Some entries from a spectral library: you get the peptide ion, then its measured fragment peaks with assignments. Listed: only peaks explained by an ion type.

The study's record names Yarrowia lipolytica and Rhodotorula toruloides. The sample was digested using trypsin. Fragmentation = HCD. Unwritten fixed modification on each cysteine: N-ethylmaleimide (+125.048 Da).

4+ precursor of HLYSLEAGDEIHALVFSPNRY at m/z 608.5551
110.0713[1684] (imm H)
120.0800[8939] (imm F)
136.0750[8501] (imm Y)
251.1503[2035] (b2)
275.1416[2714] (y4^2)
318.6616[1966] (y5^2)
414.2156[1467] (b3)
483.2377[2752] (b4-H2O)
501.2422[2038] (b4)
549.2844[9199] (y4)
596.3229[3094] (b5-H2O)
599.3051[1419] (b16^3)
614.3329[4548] (b5)
636.3151[6670] (y5)
683.3260[2332] (b12^2)
718.8513[7461] (b13^2)
743.3778[6591] (b6)
775.3941[10000] (b14^2)
783.3853[7392] (y6)
809.4122[8084] (y14^2)
824.9285[9795] (b15^2)
835.9180[2456] (y15-H2O^2)
844.9291[8172] (y15^2)
882.4551[1850] (y7)
898.4565[2906] (b16^2)
900.4457[1751] (y16-H2O^2)
909.4503[3287] (y16^2)
995.5419[2106] (y8)
1066.5668[2709] (y9)
Estimated probability: 0.99

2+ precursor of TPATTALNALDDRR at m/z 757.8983
171.1112[1008] (a2)
175.1174[2878] (y1)
199.1069[1088] (b2)
252.1331[781] (b3-H2O)
270.1442[1076] (b3)
331.2185[6773] (y2)
371.1927[1071] (b4)
446.2441[2589] (y3)
454.2348[919] (b5-H2O)
525.2723[852] (b6-H2O)
543.2740[1002] (b6)
623.3253[1682] (y11^2)
656.3456[937] (y5-H2O)
658.8478[2702] (y12^2)
707.3785[1777] (y13^2)
748.8932[10000] (p-H2O^2)
749.3840[4376] (p-NH3^2)
752.4027[1560] (b8-H2O)
842.4127[1220] (y7-NH3)
955.4823[1096] (y8-NH3)
1025.5449[1111] (y9-H2O)
1069.5410[1971] (b11)
1184.5807[3689] (b12)
1299.6416[999] (y12-NH3)
Estimated probability: 0.99

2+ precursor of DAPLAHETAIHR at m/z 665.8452
110.0704[914] (imm H)
158.0914[468] (y1-NH3)
159.0750[384] (a2)
175.1178[1540] (y1)
183.1468[492] (internal PL-CO)
211.1430[570] (internal PL)
282.1816[713] (internal APL)
284.1223[663] (b3)
312.1771[535] (y2)
397.2055[835] (b4)
432.2253[1133] (y7^2)
467.7454[1467] (y8^2)
524.2818[597] (y9^2)
572.8141[10000] (y10^2)
597.3395[861] (y5)
608.3306[3227] (y11^2)
656.8362[1414] (p-H2O^2)
726.3875[2139] (y6)
863.4451[4210] (y7)
906.4305[509] (b9)
934.4814[2446] (y8)
1019.5123[509] (b10)
1047.5588[729] (y9)
1144.6232[791] (y10)
1156.5813[555] (b11)
Estimated probability: 0.99

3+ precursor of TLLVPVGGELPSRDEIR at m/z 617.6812
175.1177[164] (y1)
187.1427[1356] (a2)
215.1376[1531] (b2)
288.2015[492] (y2)
298.1747[187] (internal LPS)
328.2215[1547] (b3)
399.2950[155] (a4)
417.2442[161] (y3)
427.2898[228] (b4)
493.2737[161] (y8^2)
586.2996[109] (y10^2)
614.8157[512] (y11^2)
664.3495[310] (y12^2)
703.8710[270] (y13-H2O^2)
704.3636[249] (y13-NH3^2)
712.8761[10000] (y13^2)
762.4105[1685] (y14^2)
818.9520[3120] (y15^2)
1211.5907[104] (y11-NH3)
Estimated probability: 0.99

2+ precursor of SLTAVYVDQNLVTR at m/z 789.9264
136.0753[589] (imm Y)
173.0922[303] (internal TA)
173.1281[1129] (a2)
175.1182[555] (y1)
187.1074[1011] (internal VD-CO)
201.1229[966] (b2)
215.1024[1103] (internal VD)
263.1384[220] (internal VY)
272.1605[544] (internal TAV)
276.1662[612] (y2)
284.1601[1351] (b3-H2O)
302.1706[602] (b3)
327.2016[248] (internal NLV)
355.1974[2803] (b4-H2O)
373.2090[1170] (b4)
375.2359[424] (y3)
444.2805[480] (a5)
454.2654[678] (b5-H2O)
472.2761[833] (b5)
554.2888[219] (y9^2)
617.3317[286] (b6-H2O)
635.3370[286] (b6)
713.4042[281] (y6-NH3)
730.4221[1147] (y6)
780.9203[243] (p-H2O^2)
845.4477[3181] (y7)
944.5101[4032] (y8)
1090.5465[482] (y9-NH3)
1107.5785[10000] (y9)
1206.6466[3330] (y10)
1277.6790[1123] (y11)
1378.7269[726] (y12)
Estimated probability: 0.99